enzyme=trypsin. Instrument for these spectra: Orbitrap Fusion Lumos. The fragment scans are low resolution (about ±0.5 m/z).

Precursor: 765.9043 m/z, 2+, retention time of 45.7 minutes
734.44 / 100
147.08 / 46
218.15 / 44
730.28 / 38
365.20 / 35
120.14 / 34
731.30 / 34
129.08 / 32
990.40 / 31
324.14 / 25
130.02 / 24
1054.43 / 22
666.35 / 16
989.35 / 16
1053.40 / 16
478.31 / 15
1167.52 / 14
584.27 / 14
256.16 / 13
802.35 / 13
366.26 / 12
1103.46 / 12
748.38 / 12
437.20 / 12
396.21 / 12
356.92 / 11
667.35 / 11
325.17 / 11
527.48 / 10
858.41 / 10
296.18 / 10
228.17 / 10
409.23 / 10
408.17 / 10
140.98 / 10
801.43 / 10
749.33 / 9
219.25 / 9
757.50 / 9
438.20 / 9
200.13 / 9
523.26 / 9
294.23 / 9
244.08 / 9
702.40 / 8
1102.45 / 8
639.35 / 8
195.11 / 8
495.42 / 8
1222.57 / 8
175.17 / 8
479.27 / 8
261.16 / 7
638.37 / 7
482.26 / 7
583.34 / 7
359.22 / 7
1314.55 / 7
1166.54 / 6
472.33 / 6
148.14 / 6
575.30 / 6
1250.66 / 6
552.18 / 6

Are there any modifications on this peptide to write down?
Yes (oxidation on M6).

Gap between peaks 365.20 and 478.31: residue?
Peak-to-peak difference 113.11; matches leucine or isoleucine (L/I), residue mass 113.08.

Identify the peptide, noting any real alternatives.
RVPETM(+15.99)PPEIFAK [confident, 99%]

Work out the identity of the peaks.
{"y1+": 147.08, "y2+": 218.15, "b6+": 730.28, "y3+": 365.20, "Imm-F": 120.14, "a1+": 129.08, "b9+": 1053.40, "y4+": 478.31, "b2+": 256.16, "y3+ iso1": 366.26, "b9++": 527.48, "a2+": 228.17, "y7+": 801.43, "y2-H2O+": 200.13, "y11++": 638.37, "b4+": 482.26, "b5+": 583.34, "b10+": 1166.54}

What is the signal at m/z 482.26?
The peak at m/z 482.26 comes from b4+, that is, the first 4 residues (RVPE), charge 1+.

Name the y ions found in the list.
y1, y2, y3, y4, y7 and y11.

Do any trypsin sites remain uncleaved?
1, namely after R1.